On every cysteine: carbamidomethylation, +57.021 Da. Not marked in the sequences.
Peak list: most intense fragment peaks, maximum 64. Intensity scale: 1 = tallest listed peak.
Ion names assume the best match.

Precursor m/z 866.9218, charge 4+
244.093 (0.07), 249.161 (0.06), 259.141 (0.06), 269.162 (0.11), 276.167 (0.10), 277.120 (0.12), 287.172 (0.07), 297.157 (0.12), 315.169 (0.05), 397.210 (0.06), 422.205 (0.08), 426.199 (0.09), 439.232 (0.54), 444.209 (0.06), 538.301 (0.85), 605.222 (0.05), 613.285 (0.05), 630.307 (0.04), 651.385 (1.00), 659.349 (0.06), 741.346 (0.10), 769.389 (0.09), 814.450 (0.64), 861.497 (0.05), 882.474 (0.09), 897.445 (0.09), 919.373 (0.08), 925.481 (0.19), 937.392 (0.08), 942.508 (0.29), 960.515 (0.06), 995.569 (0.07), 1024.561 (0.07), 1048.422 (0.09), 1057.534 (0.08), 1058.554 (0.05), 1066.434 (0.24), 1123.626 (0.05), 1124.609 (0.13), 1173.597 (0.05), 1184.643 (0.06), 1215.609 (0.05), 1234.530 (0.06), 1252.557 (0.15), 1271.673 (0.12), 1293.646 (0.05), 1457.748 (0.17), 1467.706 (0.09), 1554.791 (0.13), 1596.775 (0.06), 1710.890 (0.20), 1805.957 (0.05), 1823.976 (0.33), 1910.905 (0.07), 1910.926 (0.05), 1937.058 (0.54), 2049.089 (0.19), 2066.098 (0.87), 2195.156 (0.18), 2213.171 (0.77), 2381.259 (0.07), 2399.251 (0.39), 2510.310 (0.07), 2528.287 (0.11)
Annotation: 651.385 (y5); 2066.098 (y17); 538.301 (y4); 2213.171 (y18); 814.450 (y6); 439.232 (y3); 1937.058 (y16); 2399.251 (y19); 1823.976 (y15); 942.508 (y7); 1066.434 (b11); 1710.890 (y14); 925.481 (y7-NH3); 2049.089 (y17-NH3); 2195.156 (y18-H2O); 1457.748 (y12); 1554.791 (y13); 277.120 (internal FE); 297.157 (b4-H2O); 2528.287 (y20); 276.167 (y2); 1048.422 (b11-H2O); 769.389 (y13-NH3^2); 426.199 (b5-H2O); 422.205 (y3-NH3); 937.392 (b10); 1057.534 (y8); 919.373 (b10-H2O); 2510.310 (y20-H2O); 1910.905 (b17); 2381.259 (y19-H2O); 1024.561 (y17-H2O^2); 244.093 (internal DQ); 287.172 (a4); 259.141 (y2-NH3); 444.209 (b5); 397.210 (internal PLEG); 960.515 (y16-NH3^2); 1215.609 (y10); 315.169 (b4); 613.285 (internal PLEGTD); 1805.957 (y15-H2O)
Best hit: AGSVESSDGFEWFELLRPLEGTDQYLVYTR (confidence 99%)
PTMs: none
Calculated monoisotopic mass: 3463.6572 Da
Bond coverage: 19 of 29
From protein: Heme-degrading monooxygenase HmoB (mhuD, A0ABY3Z7I6)
Residues: 44-73
Organism: Streptomyces rimosus

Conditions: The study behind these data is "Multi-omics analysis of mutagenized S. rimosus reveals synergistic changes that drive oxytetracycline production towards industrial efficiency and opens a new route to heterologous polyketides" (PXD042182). organism=Streptomyces rimosus subsp. rimosus. Sample conditions: material: cells. The proteins were cleaved with trypsin. MS/MS acquired on Q Exactive HF. Fragments with a clear isotope pattern were recalculated as singly charged ions.